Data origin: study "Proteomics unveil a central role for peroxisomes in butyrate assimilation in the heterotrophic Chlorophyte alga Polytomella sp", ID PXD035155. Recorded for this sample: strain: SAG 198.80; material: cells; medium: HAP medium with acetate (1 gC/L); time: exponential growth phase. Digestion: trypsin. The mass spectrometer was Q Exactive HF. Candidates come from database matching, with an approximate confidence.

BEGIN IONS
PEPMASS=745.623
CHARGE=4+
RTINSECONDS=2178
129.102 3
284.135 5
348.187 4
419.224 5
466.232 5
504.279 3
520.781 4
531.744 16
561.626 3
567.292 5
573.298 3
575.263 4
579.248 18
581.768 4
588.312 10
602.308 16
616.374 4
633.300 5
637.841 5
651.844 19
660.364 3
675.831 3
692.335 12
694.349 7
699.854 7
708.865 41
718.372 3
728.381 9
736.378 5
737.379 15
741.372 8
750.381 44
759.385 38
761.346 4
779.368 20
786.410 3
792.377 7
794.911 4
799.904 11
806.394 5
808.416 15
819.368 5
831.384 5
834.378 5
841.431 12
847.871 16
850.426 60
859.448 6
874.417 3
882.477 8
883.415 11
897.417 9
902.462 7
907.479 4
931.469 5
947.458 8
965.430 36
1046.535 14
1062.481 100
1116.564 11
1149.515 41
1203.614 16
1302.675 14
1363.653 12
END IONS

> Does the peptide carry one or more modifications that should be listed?
Yes, record carbamidomethylation on C24.

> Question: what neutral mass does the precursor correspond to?
That works out to 2978.463 Da: (m/z − 1.00728) × 4.

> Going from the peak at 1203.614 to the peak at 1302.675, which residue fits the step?
Taking the difference yields 99.061, in agreement with valine (V), residue mass 99.068.

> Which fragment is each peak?
y4 348.187
y5 419.224
y6 579.248
y7 692.335
y8 779.368
y10 965.430
y11 1062.481
y11^2+ 531.744
y12 1149.515
y12^2+ 575.263
y14 1363.653
b4 504.279
b8 882.477
b10^2+ 520.781
b11 1203.614
b11^2+ 602.308
b12 1302.675
b12^2+ 651.844
b13^2+ 708.865
b14^2+ 759.385
b16^2+ 859.448
b16^3+ 573.298
y1-18 129.102
b13-18^2+ 699.854
b14-18^2+ 750.381
b17-17^2+ 907.479
parent-17^4+ 741.372

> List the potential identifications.
KLFDLAGHTGYVNTVTISPDASLC[Carbamidomethyl]ASGGK (high)

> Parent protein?
Guanine nucleotide-binding protein subunit beta-like protein (PPAR00522_LOCUS1000, A0A7S0UK89, Polytomella parva), residues 186 to 214.

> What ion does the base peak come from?
The peak at m/z 1062.481 is the ion y11, which here means the last 11 residues (PDASLCASGGK), charge 1+.

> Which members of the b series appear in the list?
b4, b8, b10, b11, b12, b13, b14 and b16.